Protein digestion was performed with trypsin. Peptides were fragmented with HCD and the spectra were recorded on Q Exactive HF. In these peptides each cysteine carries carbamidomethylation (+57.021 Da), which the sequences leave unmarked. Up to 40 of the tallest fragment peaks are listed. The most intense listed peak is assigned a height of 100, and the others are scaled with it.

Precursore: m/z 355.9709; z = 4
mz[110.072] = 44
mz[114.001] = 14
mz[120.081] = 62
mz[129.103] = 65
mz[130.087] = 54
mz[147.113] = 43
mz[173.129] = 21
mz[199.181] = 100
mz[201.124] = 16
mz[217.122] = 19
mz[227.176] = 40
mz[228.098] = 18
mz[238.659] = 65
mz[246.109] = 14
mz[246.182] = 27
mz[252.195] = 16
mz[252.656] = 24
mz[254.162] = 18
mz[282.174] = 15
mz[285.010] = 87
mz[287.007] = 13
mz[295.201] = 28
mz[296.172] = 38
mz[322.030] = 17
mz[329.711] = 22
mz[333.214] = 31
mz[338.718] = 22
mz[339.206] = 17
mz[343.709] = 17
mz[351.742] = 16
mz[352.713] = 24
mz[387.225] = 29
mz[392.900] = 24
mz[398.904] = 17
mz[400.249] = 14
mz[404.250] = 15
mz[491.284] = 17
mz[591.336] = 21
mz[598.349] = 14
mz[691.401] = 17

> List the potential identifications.
LLPRIHSLSASVK
Match probability: 99%
Other candidates: none in contention

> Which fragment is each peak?
110.07 imm H, 129.10 y1-H2O, 130.09 y1-NH3, 147.11 y1, 199.18 a2, 227.18 b2, 228.10 SAS-H2O internal, 246.11 SAS internal, 246.18 y2, 333.21 y3, 387.23 y4-NH3, 398.90 y11+++, 400.25 b7-H2O++, 404.25 y4, 491.28 y5, 591.34 PRIHS internal, 691.40 y7